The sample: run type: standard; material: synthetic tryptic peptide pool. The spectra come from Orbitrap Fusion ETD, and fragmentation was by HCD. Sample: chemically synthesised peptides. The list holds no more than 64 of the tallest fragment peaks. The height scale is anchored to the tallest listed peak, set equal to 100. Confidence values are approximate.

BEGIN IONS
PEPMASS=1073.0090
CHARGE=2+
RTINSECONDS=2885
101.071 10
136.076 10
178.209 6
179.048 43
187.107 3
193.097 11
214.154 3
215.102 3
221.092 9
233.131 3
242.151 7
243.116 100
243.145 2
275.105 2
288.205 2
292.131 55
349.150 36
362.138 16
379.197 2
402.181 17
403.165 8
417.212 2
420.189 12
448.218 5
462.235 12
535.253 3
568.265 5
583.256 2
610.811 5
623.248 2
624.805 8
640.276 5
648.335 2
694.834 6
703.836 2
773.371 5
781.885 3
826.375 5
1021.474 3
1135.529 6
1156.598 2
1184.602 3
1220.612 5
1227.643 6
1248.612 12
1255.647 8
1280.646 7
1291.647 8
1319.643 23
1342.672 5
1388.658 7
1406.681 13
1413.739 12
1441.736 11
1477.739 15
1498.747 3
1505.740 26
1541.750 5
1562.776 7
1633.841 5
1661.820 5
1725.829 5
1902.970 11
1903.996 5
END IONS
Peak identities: y1 = 179.05 | y2 = 292.13 | y3 = 420.19 | y4 = 583.26 | y5 = 640.28 | y7 = 826.38 | y11 = 1280.65 | y13 = 1541.75 | b2 = 215.10 | b3 = 362.14 | b8 = 1021.47 | b9 = 1135.53 | b9^2+ = 568.27 | b10 = 1248.61 | b10^2+ = 624.81 | b11 = 1319.64 | b12 = 1406.68 | b12^2+ = 703.84 | b13 = 1505.74 | b14 = 1562.78 | b14^2+ = 781.89 | b15 = 1725.83 | y3-18 = 402.18 | y3-17 = 403.17 | y5-17 = 623.25 | b10-64 = 1184.60 | b11-64 = 1255.65 | b12-64 = 1342.67 | b12-18 = 1388.66 | b12-18^2+ = 694.83 | b13-64 = 1441.74 | b14-64 = 1498.75 | b14-17^2+ = 773.37 | b15-64 = 1661.82 | b17-64 = 1902.97 | a2 = 187.11 | a10 = 1220.61 | a11 = 1291.65 | a13 = 1477.74 | int GY-28 = 193.10 | int QL-28 = 214.15 | int GY = 221.09 | int QL = 242.15 | int GYQ = 349.15 | int VGYQ = 448.22 | int GYQL = 462.24 | immonium Q = 101.07 | immonium Y = 136.08 | b17-64 iso1 = 1904.00
Candidate: DVM(ox)LENFRNLASVGYQLC(cam) [high]
Mods: oxidation on M3 and carbamidomethylation on C18 | Calculated mass: 2144.0031 Da | Precursor mass error: +0.2 ppm | Cleavages seen: 14 of 17 | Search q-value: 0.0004 | Peptide ends: one end was not made by the enzyme | Residues whose order the peaks leave open: D1-V2, L4-E5, N6-F7